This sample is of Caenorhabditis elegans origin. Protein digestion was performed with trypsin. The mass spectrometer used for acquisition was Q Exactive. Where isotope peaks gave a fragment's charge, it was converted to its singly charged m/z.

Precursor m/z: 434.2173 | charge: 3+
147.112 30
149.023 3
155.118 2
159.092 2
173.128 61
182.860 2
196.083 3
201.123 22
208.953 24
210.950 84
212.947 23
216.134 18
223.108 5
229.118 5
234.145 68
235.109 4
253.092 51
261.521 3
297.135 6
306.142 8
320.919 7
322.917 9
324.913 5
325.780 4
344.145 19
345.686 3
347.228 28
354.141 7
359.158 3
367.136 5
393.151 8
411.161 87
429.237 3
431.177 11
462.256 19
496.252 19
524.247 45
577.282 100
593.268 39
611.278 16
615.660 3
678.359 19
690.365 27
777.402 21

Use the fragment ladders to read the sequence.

The 3+ precursor ion, m/z 434.2173, has neutral mass 1299.630 Da.

y series, C-terminal end first, starting from the mass of water plus a proton (19.018):
y1 147.112: +128.094 = K
y2 234.145: +87.033 = S
y3 347.228: +113.083 = L/I
y4 462.256: +115.028 = D
y5 577.282: +115.026 = D
y6 690.365: +113.083 = L/I
y7 777.402: +87.037 = S
Between the last y ion and the whole peptide (MH+): 523.24 = an unassigned stretch

Reading the b ions from the N-terminus, with a proton (1.007) as the start:
b2 253.092: +252.085 = a gap, perhaps D + H
b3 354.141: +101.049 = T
b4 411.161: +57.020 = G
b5 524.247: +113.086 = L/I
b6 611.278: +87.031 = S

Partial sequence: [gap 252.085]TGLSLDDLSK. Mass does not tell L from I, so L stands for either.

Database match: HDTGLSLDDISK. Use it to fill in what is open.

HD accounts for the 252.085 gap (calc. 252.086).
The whole peptide comes to 1299.631 Da, against 1299.630 measured.

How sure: very high, 99%
Explained peaks: 147.112 = y1, 173.128 = internal-LS-CO, 201.123 = internal-LS, 216.134 = y2-H2O, 229.118 = internal-LD, 234.145 = y2, 253.092 = b2, 297.135 = b6-H2O++, 306.142 = b6++, 344.145 = internal-LDD, 345.686 = y6++, 347.228 = y3, 354.141 = b3, 393.151 = b4-H2O, 411.161 = b4, 429.237 = internal-LSLD, 431.177 = internal-SLDD, 462.256 = y4, 496.252 = a5, 524.247 = b5, 577.282 = y5, 593.268 = b6-H2O, 611.278 = b6, 690.365 = y6, 777.402 = y7